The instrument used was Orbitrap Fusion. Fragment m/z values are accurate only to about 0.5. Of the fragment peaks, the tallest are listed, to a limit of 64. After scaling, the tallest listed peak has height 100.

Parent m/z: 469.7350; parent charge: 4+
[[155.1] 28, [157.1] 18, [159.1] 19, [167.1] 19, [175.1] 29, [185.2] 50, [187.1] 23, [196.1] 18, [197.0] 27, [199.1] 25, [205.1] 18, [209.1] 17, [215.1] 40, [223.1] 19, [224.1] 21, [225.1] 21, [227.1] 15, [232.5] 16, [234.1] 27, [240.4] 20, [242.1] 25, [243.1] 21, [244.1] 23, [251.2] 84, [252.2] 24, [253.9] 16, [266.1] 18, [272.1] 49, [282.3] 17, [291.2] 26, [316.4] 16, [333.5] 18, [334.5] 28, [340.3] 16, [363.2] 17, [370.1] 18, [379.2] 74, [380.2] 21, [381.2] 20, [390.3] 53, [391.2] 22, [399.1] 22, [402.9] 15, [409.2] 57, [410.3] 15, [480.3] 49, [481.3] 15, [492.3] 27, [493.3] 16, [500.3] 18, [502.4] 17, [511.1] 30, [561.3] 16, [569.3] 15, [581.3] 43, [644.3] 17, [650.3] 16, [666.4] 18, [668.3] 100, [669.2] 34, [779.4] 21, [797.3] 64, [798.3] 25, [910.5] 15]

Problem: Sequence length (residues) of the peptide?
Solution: Residue count: 17.

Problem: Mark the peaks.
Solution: 167.1 [y1-H2O+] | 185.2 [y1+] | 205.1 [y3++] | 223.1 [a2+] | 251.2 [b2+] | 272.1 [y2+] | 379.2 [b3+] | 380.2 [b3+ isotope] | 409.2 [y3+] | 410.3 [y3+ isotope] | 480.3 [y4+] | 481.3 [y4+ isotope] | 492.3 [b4+] | 561.3 [b5-H2O+] | 581.3 [y5+] | 668.3 [y6+] | 669.2 [y6+ isotope] | 779.4 [y7-H2O+] | 797.3 [y7+] | 798.3 [y7+ isotope] | 910.5 [y8+]

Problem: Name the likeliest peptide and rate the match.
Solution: LHQLSGSDQLESTAHSR(+10)
Probability: 0.99
Alternative assignments: none close

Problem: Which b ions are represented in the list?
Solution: b2, b3 and b4.

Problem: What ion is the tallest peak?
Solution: The signal at m/z 668.3 corresponds to y6+, namely the last 6 residues (STAHSR), charge 1+.